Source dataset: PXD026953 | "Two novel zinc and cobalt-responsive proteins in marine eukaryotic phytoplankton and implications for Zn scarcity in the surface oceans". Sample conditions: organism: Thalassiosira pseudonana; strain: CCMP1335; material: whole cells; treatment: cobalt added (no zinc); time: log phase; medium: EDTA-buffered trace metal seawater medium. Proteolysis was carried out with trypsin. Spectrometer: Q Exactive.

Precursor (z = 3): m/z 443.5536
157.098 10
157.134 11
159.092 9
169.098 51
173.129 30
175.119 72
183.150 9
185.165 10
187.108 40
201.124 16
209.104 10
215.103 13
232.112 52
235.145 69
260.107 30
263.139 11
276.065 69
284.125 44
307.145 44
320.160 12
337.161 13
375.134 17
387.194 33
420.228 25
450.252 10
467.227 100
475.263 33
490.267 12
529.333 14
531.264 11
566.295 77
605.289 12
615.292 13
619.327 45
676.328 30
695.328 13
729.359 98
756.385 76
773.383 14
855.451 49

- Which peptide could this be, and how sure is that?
  VDC[+57.0215]VVHAQLC[+57.0215]K (confidence 0.99)

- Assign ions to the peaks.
  307.145: y2
420.228: y3
619.327: y5
756.385: y6
855.451: y7
615.292: y10++
215.103: b2
375.134: b3
531.264: y4-NH3
187.108: a2
337.161: HAQ internal